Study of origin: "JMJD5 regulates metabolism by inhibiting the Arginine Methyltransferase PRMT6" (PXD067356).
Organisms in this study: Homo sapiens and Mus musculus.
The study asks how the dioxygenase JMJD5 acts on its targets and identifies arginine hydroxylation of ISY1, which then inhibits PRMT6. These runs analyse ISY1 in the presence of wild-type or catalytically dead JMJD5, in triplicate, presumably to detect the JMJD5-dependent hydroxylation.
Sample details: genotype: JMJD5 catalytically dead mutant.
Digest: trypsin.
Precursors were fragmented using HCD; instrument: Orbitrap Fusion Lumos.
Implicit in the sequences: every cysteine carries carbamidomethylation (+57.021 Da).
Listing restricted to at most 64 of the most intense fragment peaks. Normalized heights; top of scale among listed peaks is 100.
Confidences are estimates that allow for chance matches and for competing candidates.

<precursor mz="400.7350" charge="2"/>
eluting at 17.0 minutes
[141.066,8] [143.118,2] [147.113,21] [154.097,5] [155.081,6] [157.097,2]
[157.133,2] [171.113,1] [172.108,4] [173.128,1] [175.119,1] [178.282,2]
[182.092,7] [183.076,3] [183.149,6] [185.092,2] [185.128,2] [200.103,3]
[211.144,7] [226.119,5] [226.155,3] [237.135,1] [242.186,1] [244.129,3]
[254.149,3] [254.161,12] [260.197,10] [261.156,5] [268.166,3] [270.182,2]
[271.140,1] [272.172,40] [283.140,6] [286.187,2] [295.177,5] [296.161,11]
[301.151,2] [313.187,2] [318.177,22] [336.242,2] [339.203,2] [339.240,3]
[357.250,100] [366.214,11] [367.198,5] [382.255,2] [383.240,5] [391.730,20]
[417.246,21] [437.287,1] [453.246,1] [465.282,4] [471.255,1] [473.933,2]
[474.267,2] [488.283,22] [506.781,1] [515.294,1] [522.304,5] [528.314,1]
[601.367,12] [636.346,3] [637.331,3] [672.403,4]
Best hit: QALAVGNK
Match confidence: 99%
Mods: none | Mass error: +0.3 ppm | Share of listed intensity explained: 46% | Taxon: Homo sapiens | Observed mass: 799.455 Da
Assignments:
mz,ion
143.118,int. AV-CO
147.113,y1+
157.097,int. VG
157.133,int. AL-CO
171.113,int. AV
172.108,a2+
182.092,b2-H2O+
183.076,b2-NH3+
185.128,int. AL
200.103,b2+
244.129,y2-NH3+
261.156,y2+
271.140,int. VGN
295.177,b3-H2O+
296.161,b3-NH3+
301.151,y3-NH3+
313.187,b3+
318.177,y3+
366.214,b4-H2O+
367.198,b4-NH3+
391.730,p-H2O++
417.246,y4+
465.282,b5-H2O+
471.255,y5-NH3+
488.283,y5+
522.304,b6-H2O+
601.367,y6+
636.346,b7-H2O+
637.331,b7-NH3+
672.403,y7+